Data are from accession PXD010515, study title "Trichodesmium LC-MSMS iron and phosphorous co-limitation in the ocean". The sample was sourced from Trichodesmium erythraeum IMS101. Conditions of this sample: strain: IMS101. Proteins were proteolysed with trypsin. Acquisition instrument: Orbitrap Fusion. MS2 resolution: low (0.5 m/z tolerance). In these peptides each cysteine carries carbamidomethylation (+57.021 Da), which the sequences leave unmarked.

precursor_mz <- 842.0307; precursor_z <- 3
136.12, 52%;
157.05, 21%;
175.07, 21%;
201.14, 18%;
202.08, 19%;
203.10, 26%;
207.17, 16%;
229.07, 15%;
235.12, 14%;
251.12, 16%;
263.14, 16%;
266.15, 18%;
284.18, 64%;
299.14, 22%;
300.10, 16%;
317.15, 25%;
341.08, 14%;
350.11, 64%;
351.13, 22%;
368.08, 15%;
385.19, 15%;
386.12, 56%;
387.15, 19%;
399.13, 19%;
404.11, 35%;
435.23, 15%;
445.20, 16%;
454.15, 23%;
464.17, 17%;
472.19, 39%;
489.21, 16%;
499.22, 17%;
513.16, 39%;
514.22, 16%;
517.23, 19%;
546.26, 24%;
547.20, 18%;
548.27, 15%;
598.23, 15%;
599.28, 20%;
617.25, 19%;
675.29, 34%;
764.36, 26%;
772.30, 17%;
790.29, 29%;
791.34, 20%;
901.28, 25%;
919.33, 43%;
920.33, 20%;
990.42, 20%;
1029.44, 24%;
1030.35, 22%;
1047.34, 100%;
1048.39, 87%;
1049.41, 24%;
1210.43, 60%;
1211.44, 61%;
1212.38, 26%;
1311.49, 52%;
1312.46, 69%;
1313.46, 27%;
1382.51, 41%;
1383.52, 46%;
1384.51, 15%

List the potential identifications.
SDNSLYSFDLATYGAEDEFDHK [almost certain]

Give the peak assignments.
imm(Y): 136.12
a2: 175.07
b2: 203.10
y2-H2O: 266.15
y2: 284.18
b3-H2O: 299.14
b3: 317.15
b4-H2O: 386.12
b4-H2O iso1: 387.15
y3: 399.13
b4: 404.11
a5: 489.21
b5-H2O or y13+++: 499.22
b5: 517.23
y4: 546.26
b11-H2O++: 598.23
y5: 675.29
y6-H2O: 772.30
y6: 790.29
y7-H2O: 901.28
y7: 919.33
y7 iso1: 920.33
y8: 990.42
b9: 1029.44
y9: 1047.34
y10: 1210.43
y11: 1311.49
y12: 1382.51